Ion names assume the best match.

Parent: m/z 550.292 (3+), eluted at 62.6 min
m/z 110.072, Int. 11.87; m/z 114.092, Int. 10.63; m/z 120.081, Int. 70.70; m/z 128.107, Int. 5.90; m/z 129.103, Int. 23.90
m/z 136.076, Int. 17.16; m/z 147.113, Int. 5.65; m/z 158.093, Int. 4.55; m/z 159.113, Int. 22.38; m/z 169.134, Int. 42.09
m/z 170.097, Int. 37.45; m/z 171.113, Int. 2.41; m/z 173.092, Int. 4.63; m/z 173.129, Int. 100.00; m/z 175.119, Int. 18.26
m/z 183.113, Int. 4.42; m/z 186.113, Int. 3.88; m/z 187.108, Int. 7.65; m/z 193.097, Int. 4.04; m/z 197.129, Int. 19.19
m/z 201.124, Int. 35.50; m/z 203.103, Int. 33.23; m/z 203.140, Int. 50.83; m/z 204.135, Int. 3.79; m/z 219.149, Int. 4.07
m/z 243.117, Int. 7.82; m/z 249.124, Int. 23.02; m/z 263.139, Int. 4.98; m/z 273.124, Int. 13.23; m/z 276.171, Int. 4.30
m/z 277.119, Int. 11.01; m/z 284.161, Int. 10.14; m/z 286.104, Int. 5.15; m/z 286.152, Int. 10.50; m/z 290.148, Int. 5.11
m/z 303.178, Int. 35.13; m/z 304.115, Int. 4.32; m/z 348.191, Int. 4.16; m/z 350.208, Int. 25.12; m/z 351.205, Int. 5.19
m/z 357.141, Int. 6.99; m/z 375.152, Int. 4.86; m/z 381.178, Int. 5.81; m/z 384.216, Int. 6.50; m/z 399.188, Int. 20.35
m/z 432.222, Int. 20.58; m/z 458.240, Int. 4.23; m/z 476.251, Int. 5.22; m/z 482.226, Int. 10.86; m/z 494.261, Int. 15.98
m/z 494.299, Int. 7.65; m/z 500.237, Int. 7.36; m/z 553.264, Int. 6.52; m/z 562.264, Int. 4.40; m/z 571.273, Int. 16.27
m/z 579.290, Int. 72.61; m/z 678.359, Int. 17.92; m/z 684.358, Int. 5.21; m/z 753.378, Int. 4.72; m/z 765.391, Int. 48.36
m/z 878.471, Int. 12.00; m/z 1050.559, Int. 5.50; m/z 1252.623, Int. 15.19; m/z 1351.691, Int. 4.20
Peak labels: 175.119 [y1 +R], 303.178 [y2 +Q], 432.222 [y3 +E], 579.290 [y4 +F], 290.148 [y4^2], 678.359 [y5 +V], 765.391 [y6 +S], 878.471 [y7 +L], 1050.559 [y9 +TA], 1252.623 [y11 +SD], 1351.691 [y12 +V], 201.124 [b2 +SL], 158.093 [y1-NH3], 286.152 [y2-NH3], 562.264 [y4-NH3], 183.113 [b2-H2O], 753.378 [b8-H2O], 173.129 [a2], 159.113 [internal VS-CO], 169.134 [internal PV-CO], 173.092 [internal TA], 187.108 [internal VS], 197.129 [internal PV], 249.124 [internal FE-CO], 277.119 [internal FE], 284.161 [internal PVS], 286.104 [internal SDT-H2O], 304.115 [internal SDT], 375.152 [internal SDTA], 399.188 [internal PVSD], 500.237 [internal PVSDT], 571.273 [internal PVSDTA], 120.081 [immonium F]
Call: SLPVSDTALSVFEQR
Chance of being right: 99%
Modified residues: none
Calculated monoisotopic mass: 1647.8468 Da
Bond coverage: 11 of 14
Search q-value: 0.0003
Neutral mass: 1647.854 Da
Stretches of unproven order: S1-L2, S5-D6, T7-A8

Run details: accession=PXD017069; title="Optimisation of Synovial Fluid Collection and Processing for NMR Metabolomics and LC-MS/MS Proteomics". Sample species: Equus caballus. Methodological study optimising the collection and processing of equine synovial fluid for NMR metabolomics and LC-MS/MS proteomics. The proteomics part tests reproducibility of native synovial fluid digestion versus ProteoMiner bead enrichment, on-bead digestion, and the addition of a Lys-C pre-digestion step before trypsin, with replicate digests. Hyaluronidase treatment, centrifugation and filtration; optional ProteoMiner enrichment; RapiGest, DTT/iodoacetamide, optional Lys-C then trypsin digestion; nanoLC C18 (30-90 min gradient) on Q Exactive HF, positive-mode data-dependent top-10 HCD. Conditions of this sample: material: synovial fluid; digestion: Lys-C then trypsin. Digestion was done with trypsin.